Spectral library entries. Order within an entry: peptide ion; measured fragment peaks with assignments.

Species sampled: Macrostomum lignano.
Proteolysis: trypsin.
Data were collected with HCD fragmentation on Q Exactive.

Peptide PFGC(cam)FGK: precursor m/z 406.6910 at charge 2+
101.07 : 5
105.07 : 16
110.07 : 12
116.02 : 5
120.08 : 100 = F immonium
129.10 : 56 = y1-H2O
130.09 : 24 = y1-NH3
133.04 : 22 = C(cam) immonium
136.08 : 20
141.10 : 8
147.11 : 27 = y1
155.08 : 7
155.12 : 6
175.12 : 10
183.11 : 6
186.12 : 9 = y2-H2O
187.14 : 6
196.13 : 6
200.14 : 19
201.03 : 5
204.13 : 39 = y2
205.10 : 6 = FG internal
210.66 : 20
217.13 : 49 = a2
218.06 : 15 = GC(cam) internal
245.13 : 6 = b2
248.07 : 6
268.17 : 9
274.12 : 15
280.11 : 8
294.18 : 11
302.15 : 5 = b3
337.13 : 7
351.20 : 34 = y3
365.13 : 29 = FGC(cam) internal
462.18 : 5 = b4
511.23 : 7 = y4
568.26 : 26 = y5
584.38 : 6
715.32 : 24 = y6
ID confidence: 99%

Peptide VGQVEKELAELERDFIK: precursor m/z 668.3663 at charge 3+
101.07 : 49 = Q immonium
102.06 : 12 = E immonium
110.07 : 9
120.08 : 52 = F immonium
129.07 : 8
129.10 : 100 = a2
130.09 : 64 = y1-NH3
136.08 : 16
147.11 : 62 = y1
157.10 : 19 = b2
159.09 : 8
169.06 : 16
175.12 : 7
183.11 : 9
186.09 : 31 = GQ internal
200.14 : 7
201.12 : 7 = VE-CO internal
215.14 : 20 = EL-CO internal
229.12 : 8 = VE internal
233.16 : 10
240.13 : 27 = EK-H2O internal
243.13 : 12 = EL internal
257.16 : 10 = a3
258.15 : 8 = EK internal
260.20 : 13 = y2
285.16 : 58 = b3
369.18 : 8
407.27 : 11 = y3
610.66 : 14
635.34 : 15 = y16^3
745.92 : 16 = y12^2
748.72 : 7
798.91 : 12 = b14^2
810.44 : 17 = y13^2
858.45 : 9
859.97 : 20 = y14^2
920.52 : 7 = y7
952.51 : 11 = y16^2
1049.57 : 8 = y8
1120.60 : 10 = y9
ID confidence: 99%

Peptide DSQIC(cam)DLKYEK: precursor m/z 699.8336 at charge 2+
101.07 : 100 = Q immonium
110.07 : 12
115.09 : 11
129.07 : 12
129.10 : 65 = y1-H2O
130.05 : 8
130.09 : 30 = y1-NH3
133.04 : 9 = C(cam) immonium
136.08 : 22 = Y immonium
143.08 : 7
147.11 : 32 = y1
156.08 : 16
175.07 : 25 = a2
175.12 : 11
182.08 : 9
185.06 : 19 = b2-H2O
197.13 : 14
202.08 : 10
203.07 : 14 = b2
211.44 : 36
211.46 : 10
214.15 : 9
216.10 : 11 = SQ internal
240.13 : 8
257.12 : 9
258.15 : 15 = y2-H2O
276.06 : 17 = C(cam)D internal
276.16 : 14 = y2
313.11 : 33 = b3-H2O
331.12 : 27 = b3
389.15 : 37 = IC(cam)D internal
439.22 : 25 = y3
500.18 : 9
567.31 : 15 = y4
590.29 : 9 = y9-NH3^2
680.40 : 16 = y5
795.42 : 9 = y6
809.35 : 9
955.46 : 28 = y7
1068.54 : 14 = y8
ID confidence: 99%

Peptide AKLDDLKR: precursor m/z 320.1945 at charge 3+
101.11 : 2 = K immonium
110.07 : 6
112.09 : 2 = R-NH3 immonium
116.07 : 2
120.08 : 4
129.10 : 100
130.09 : 3
136.08 : 3
147.11 : 3
155.12 : 3
158.09 : 3 = y1-NH3
175.12 : 36 = y1
183.11 : 6 = b2-NH3
197.16 : 4
200.14 : 8 = b2
201.12 : 7 = LD-CO internal
208.65 : 33 = y3^2
224.18 : 2
228.98 : 2
229.12 : 4 = LD internal
252.17 : 2
266.17 : 5 = y4^2
270.18 : 2
286.19 : 5 = y2-NH3
293.00 : 3
295.21 : 2 = b3-H2O
303.21 : 41 = y2
323.68 : 6 = y5^2
344.15 : 4 = LDD internal
380.22 : 10 = y6^2
399.27 : 2 = y3-NH3
416.30 : 14 = y3
444.27 : 2 = y7^2
455.21 : 2
472.24 : 2 = KLDD internal
531.33 : 15 = y4
543.28 : 2 = b5
628.34 : 2 = y5-H2O
646.35 : 26 = y5
759.44 : 6 = y6
ID confidence: 99%

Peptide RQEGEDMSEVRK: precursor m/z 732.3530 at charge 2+
101.07 : 3 = Q immonium
112.09 : 4 = R-NH3 immonium
115.09 : 4
122.08 : 3
127.04 : 4
129.10 : 8 = y1-H2O
138.06 : 3
145.05 : 4
157.11 : 9
171.08 : 3
175.12 : 6
208.87 : 8
259.02 : 5
274.19 : 12
286.10 : 11
294.64 : 3
303.18 : 5
402.28 : 22 = y3
414.21 : 7 = b3
588.27 : 10
600.27 : 4 = b5
621.30 : 6
659.30 : 12 = b11^2
659.79 : 20
668.30 : 100
698.28 : 4 = b6-NH3
715.30 : 23 = b6
723.34 : 9 = precursor-H2O^2
723.84 : 36 = precursor-NH3^2
729.35 : 5
749.40 : 15 = y6
774.34 : 5
864.43 : 3 = y7
872.40 : 3
1034.42 : 4 = a9
1050.49 : 4 = y9
1062.42 : 16 = b9
1072.50 : 3
1161.48 : 3 = b10
1179.53 : 3 = y10
ID confidence: 99%